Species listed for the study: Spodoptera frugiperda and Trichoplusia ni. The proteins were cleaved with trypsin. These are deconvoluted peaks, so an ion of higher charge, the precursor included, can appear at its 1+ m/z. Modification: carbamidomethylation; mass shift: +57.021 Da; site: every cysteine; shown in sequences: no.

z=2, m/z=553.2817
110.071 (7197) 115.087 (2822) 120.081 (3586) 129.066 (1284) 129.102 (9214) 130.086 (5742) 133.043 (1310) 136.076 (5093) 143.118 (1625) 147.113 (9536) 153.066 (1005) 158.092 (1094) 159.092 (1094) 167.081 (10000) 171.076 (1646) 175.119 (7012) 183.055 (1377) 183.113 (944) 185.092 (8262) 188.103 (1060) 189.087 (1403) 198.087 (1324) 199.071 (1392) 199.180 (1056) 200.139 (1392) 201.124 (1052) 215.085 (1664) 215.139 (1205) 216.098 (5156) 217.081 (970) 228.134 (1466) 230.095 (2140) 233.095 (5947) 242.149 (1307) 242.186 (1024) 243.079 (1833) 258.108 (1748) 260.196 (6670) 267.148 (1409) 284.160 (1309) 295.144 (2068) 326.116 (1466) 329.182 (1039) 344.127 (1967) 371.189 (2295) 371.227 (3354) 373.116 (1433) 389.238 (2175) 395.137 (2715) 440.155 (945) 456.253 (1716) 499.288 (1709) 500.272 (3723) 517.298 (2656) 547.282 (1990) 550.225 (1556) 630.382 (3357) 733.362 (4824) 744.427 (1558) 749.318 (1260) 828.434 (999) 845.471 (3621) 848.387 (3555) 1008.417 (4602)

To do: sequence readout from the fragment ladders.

A neutral mass of 1104.549 Da follows from the precursor at m/z 553.2817 with charge 2+.

y series, reading in from the C-terminus, initial value water plus a proton (19.018):
y1 147.113: +128.095 = K
y2 260.196: +113.083 = L/I
y3 389.238: +129.042 = E
y4 517.298: +128.060 = Q
y5 630.382: +113.084 = L/I
y6 744.427: +114.045 = N
y7 845.471: +101.044 = T
How far from the last y ion to MH+? 260.09 = perhaps E + M (order unknown)

So far the sequence reads [gap 260.09]TNLQELK, with masses in place of the unread parts. Mass does not tell L from I, so L stands for either.

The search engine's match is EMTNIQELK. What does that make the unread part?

Gap 260.09 -> EM (260.083)
Whole peptide: calculated 1104.549 Da, measured 1104.549.

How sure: 0.99
Ion assignments: 129.10: y1-18 | 130.09: y1-17 | 147.11: y1 | 233.10: a2 | 242.19: y2-18 | 243.08: b2-18 | 260.20: y2 | 329.18: int(TNI) | 344.13: b3-18 | 371.23: y3-18 | 389.24: y3 | 499.29: y4-18 | 500.27: y4-17 | 517.30: y4 | 630.38: y5 | 744.43: y6 | 845.47: y7